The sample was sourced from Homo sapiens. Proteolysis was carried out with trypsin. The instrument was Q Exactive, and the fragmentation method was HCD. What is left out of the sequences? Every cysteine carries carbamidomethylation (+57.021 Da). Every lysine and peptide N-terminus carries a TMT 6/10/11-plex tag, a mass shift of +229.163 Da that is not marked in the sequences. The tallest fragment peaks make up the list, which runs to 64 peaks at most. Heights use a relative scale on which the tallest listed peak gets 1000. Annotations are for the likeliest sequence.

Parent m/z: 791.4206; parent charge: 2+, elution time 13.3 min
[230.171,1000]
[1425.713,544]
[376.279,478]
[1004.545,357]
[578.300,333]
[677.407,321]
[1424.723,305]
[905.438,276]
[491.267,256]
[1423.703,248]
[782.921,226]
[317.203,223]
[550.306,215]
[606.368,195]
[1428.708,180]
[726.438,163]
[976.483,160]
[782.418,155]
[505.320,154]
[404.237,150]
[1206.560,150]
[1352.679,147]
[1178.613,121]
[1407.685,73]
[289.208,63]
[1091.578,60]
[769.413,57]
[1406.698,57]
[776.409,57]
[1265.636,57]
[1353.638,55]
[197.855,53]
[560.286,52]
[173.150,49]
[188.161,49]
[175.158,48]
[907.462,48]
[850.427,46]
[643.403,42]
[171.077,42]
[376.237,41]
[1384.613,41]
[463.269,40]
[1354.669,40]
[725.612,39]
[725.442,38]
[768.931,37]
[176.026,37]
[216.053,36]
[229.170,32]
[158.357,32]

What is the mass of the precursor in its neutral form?
1580.827 Da, i.e. (m/z − 1.00728) × 2.

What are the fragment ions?
376.28  y1+
505.32  y2+
606.37  y3+
677.41  y4+
1004.55  y7+
1091.58  y8+
1178.61  y9+
1265.64  y10+
317.20  b1+
404.24  b2+
491.27  b3+
578.30  b4+
776.41  b6+
905.44  b7+
976.48  b8+
1206.56  b10+
560.29  b4-H2O+
289.21  a1+
376.24  a2+
463.27  a3+
550.31  a4+
782.42  p-H2O++
782.92  p-NH3++
230.17  whole tag

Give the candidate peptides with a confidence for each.
SSSSPTEATEK
Est. probability: 99%

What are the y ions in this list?
y1, y2, y3, y4, y7, y8, y9 and y10.

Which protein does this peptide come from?
C-type mannose receptor 2 (MRC2, Q9UBG0), residues 1455 to 1465.

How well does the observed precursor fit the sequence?
The error is -2.1 ppm, given a calculated m/z of 791.4222.